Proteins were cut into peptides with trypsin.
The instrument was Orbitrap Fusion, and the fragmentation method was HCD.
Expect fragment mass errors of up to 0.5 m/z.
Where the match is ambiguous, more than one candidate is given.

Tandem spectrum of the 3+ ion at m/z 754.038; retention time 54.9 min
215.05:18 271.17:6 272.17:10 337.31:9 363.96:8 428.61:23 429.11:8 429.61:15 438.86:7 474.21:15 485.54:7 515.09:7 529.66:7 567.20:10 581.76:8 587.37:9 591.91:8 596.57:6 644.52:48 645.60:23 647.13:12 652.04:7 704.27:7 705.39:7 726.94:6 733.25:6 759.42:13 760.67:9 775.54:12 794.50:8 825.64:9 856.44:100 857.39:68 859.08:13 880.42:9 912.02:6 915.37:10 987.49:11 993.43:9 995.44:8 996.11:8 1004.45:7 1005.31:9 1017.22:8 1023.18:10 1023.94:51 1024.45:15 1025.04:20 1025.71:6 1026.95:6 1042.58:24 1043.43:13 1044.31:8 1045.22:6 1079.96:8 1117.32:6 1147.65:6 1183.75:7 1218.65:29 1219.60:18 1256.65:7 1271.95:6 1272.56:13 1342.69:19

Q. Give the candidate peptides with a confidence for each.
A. TLGPDEPHAAGTAWPDGIVAER
Assignment confidence: 0.99

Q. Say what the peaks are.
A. 215.05 b2 | 272.17 b3 | 474.21 y4 | 587.37 y5 | 644.52 y6 | 645.60 y6 13C | 759.42 y7 | 856.44 y8 | 857.39 y8 13C | 880.42 y17-NH3++ or y17-H2O++ | 995.44 y19++ | 1023.94 y20++ | 1024.45 y9-H2O | 1042.58 y9 | 1079.96 y21++ | 1147.65 b12 | 1218.65 b13 | 1219.60 b13 13C | 1342.69 y13

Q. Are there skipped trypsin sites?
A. The peptide contains none.

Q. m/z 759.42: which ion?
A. Ion y7 is the peak at m/z 759.42: the last 7 residues (DGIVAER), charge 1+.

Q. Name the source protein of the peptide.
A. Stromal processing peptidase, chloroplastic (SPP, Q9FIH8), residues 145 to 166.

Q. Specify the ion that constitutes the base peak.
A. m/z 856.44 is assigned as y8, that is, the last 8 residues (PDGIVAER), charge 1+.